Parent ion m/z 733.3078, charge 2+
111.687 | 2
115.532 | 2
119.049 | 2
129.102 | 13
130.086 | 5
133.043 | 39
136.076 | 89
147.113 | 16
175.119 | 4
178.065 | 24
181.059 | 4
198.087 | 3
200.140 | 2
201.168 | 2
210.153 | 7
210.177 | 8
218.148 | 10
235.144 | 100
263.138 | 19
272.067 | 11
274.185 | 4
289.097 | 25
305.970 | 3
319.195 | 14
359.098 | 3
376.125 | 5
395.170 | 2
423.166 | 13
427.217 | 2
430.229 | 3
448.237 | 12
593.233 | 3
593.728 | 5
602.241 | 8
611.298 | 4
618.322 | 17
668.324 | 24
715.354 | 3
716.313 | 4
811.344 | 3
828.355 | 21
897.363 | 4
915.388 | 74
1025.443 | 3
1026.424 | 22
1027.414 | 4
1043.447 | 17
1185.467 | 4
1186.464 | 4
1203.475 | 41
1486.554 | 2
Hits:
  YVC[+57.0215]QSC[+57.0215]GYETAK (prob. 99%)
Mods: carbamidomethylation on C3 and carbamidomethylation on C6 | Elemental formula: C61H92N16O22S2 | Monoisotopic mass: 1464.6014 Da | Precursor error: -0.2 ppm | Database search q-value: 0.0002 | Source protein: DNA repair protein RadA (radA, Q18CB3) | Species: Clostridioides difficile | Order not fixed by the main ion series: Y1-V2
Annotation:
129.102,y1-H2O
130.086,y1-NH3
133.043,imm C(cam)
136.076,imm Y
147.113,y1
200.140,y2-H2O
218.148,y2
235.144,a2
263.138,b2
289.097,internal C[+57.0215]Q
319.195,y3
376.125,internal C[+57.0215]QS
395.170,a3
423.166,b3
430.229,y4-H2O
448.237,y4
593.233,y10-H2O^2
593.728,y10-NH3^2
602.241,y10^2
611.298,y5
668.324,y6
828.355,y7
897.363,y8-H2O
915.388,y8
1025.443,y9-H2O
1026.424,y9-NH3
1043.447,y9
1185.467,y10-H2O
1186.464,y10-NH3
1203.475,y10

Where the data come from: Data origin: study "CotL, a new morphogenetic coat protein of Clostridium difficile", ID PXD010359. Species of origin: Clostridioides difficile 630. Proteins were subjected to digestion with trypsin. MS instrument: Q Exactive HF | fragmentation: HCD.